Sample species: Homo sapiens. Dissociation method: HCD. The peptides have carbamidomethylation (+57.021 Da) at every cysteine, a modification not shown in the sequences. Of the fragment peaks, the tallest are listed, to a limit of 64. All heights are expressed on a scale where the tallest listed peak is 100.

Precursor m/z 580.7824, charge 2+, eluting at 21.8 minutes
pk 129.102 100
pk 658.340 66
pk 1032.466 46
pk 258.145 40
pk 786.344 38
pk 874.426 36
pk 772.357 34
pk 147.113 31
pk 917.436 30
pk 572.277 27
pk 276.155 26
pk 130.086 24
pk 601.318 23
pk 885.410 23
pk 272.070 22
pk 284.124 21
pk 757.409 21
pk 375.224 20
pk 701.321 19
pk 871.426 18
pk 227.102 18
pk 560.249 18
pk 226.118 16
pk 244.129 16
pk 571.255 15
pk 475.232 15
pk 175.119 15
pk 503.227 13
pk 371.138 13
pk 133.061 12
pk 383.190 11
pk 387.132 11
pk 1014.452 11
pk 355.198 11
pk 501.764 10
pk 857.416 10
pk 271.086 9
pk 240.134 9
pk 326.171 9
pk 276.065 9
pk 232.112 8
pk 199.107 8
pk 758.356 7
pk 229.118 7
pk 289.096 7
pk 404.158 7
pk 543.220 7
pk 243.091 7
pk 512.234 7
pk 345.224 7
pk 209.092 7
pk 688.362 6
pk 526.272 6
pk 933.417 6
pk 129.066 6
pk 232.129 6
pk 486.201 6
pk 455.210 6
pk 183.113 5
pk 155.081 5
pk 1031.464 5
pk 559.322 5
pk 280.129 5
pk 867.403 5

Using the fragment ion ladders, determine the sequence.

Precursor: m/z 580.7824; charge: 2+; neutral mass: 1159.550 Da.

y ions, from the C-terminus, starting at water plus a proton (19.018):
y1 147.113: +128.095 = K
y2 276.155: +129.042 = E
y3 375.224: +99.069 = V
y5 601.318: +226.094 = a gap, perhaps E + P
y6 658.340: +57.022 = G
y7 757.409: +99.069 = V
y8 917.436: +160.027 = C(+57.02)
y9 1032.466: +115.030 = D
Last y ion to MH+: 128.09 = K

From the N-terminus, the b series, with one proton (1.007) as its origin:
b2 244.129: +243.122 = a gap, perhaps D + K, or R + S
b3 404.158: +160.029 = C(+57.02)
b4 503.227: +99.069 = V
b5 560.249: +57.022 = G
b7 786.344: +226.095 = a gap, perhaps E + P
b8 885.410: +99.066 = V
b9 1014.452: +129.042 = E
(MH+ - H2O) less the final b ion: 128.09 = K

What the steps support is KDCVG<gap 226.095>VEK; they leave the rest open.

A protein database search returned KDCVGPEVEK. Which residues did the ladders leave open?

- PE: calculated 226.095, observed 226.095
The peptide's calculated mass is 1159.554 Da.

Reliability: 99%
Fragment annotation:
  129.102 y1-H2O
  658.340 y6
  1032.466 y9
  258.145 y2-H2O
  786.344 b7
  147.113 y1
  917.436 y8
  276.155 y2
  130.086 y1-NH3
  601.318 y5
  885.410 b8
  284.124 int GPE
  757.409 y7
  375.224 y3
  227.102 b2-NH3
  560.249 b5
  226.118 b2-H2O
  244.129 b2
  475.232 a4
  503.227 b4
  383.190 int VGPE
  387.132 b3-NH3
  1014.452 b9
  857.416 a8
  326.171 int PEV
  276.065 int DC
  229.118 int EV
  404.158 b3
  543.220 b5-NH3
  486.201 b4-NH3
  455.210 int PEVE
  155.081 int GP
  867.403 b8-H2O